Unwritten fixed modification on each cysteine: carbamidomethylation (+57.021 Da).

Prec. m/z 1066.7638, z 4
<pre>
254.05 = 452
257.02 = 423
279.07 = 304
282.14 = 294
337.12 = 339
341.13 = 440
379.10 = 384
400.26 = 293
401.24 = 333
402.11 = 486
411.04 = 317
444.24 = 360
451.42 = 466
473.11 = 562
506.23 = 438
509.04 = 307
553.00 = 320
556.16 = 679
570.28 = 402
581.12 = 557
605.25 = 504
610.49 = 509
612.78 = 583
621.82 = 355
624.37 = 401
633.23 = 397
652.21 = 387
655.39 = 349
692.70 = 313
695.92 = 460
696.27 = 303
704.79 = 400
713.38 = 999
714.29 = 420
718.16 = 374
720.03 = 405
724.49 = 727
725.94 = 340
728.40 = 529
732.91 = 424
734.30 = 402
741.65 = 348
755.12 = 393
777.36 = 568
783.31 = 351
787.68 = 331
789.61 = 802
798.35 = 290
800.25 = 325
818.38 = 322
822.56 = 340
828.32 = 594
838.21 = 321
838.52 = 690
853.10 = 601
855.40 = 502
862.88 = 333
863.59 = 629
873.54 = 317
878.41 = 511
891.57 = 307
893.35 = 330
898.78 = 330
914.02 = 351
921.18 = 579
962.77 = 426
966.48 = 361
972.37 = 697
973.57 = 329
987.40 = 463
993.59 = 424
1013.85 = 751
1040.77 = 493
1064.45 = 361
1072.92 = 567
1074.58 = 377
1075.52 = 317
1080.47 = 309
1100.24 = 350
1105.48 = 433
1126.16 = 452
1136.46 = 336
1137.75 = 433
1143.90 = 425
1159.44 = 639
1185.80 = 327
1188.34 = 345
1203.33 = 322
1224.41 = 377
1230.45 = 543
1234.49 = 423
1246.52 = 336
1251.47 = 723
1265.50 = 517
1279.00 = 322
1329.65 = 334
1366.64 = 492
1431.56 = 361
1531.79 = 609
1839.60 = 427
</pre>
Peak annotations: 581.12 y4 | 1136.46 y9 | 1251.47 y10 | 1839.60 y15 | 1230.45 y21++ | 1040.77 b22++ | 282.14 y4-H2O++
Peptide call: M(+15.99)SPQPGVPPEEAGAAVAAESSTGTWTTVWTDLLTDLDRYK
ID confidence: 85%
Modified residues: oxidation on M1
Elemental formula: C187H287N47O65S
Explained intensity: 8%
From protein: Ribulose bisphosphate carboxylase large chain (cbbL, Q10WH6)
Neutral mass: 4263.026 Da
Order taken from the database: M1-E19, S20-T22, G23-W25, T26-T30, L32-L36, D37-K40

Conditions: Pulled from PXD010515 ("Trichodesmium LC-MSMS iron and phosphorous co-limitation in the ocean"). Organism: Trichodesmium erythraeum IMS101. Conditions of this sample: strain: IMS101. The protease used was trypsin. The data come from Orbitrap Fusion. Fragment masses are of low resolution, good to about 0.5 m/z.